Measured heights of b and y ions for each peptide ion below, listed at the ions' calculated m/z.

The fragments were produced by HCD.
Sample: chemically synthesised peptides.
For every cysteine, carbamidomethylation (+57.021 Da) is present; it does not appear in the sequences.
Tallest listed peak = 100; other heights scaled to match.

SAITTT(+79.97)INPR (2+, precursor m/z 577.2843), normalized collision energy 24
882.397,100 <b8>
386.215,49 <y3>
498.250,43 <y8++>
781.360,42 <y6>
272.160,31 <b3>
373.208,22 <b4>
441.708,21 <y7++>
499.299,16 <y4>
680.313,15 <y5>
995.492,14 <y8>
159.076,13 <b2>
391.184,6 <y6++>
175.119,5 <y1>

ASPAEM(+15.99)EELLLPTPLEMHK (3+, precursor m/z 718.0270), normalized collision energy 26
952.492,100 <y8>
476.750,51 <y8++>
754.392,28 <y6>
997.502,20 <y17++>
974.414,19 <b9>
1087.498,15 <b10>
533.292,12 <y9++>
159.076,9 <b2>
377.699,9 <y6++>
1065.576,9 <y9>
861.329,7 <b8>
544.255,6 <y4>
855.439,6 <y7>
1200.582,6 <b11>
948.976,3 <y16++>
284.172,2 <y2>

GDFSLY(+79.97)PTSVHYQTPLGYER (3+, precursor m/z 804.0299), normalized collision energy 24
824.410,100 <y14++>
945.925,79 <y15++>
1002.467,42 <y16++>
1045.983,35 <y17++>
407.156,10 <b4>
763.270,9 <b6>
320.124,7 <b3>
520.240,5 <b5>
734.383,5 <y6>
632.309,4 <y10++>
725.360,3 <y12++>
775.884,3 <y13++>
835.431,3 <y7>
1126.553,3 <y9>
963.489,2 <y8>
1119.517,2 <y18++>
1263.612,2 <y10>
175.119,1 <y1>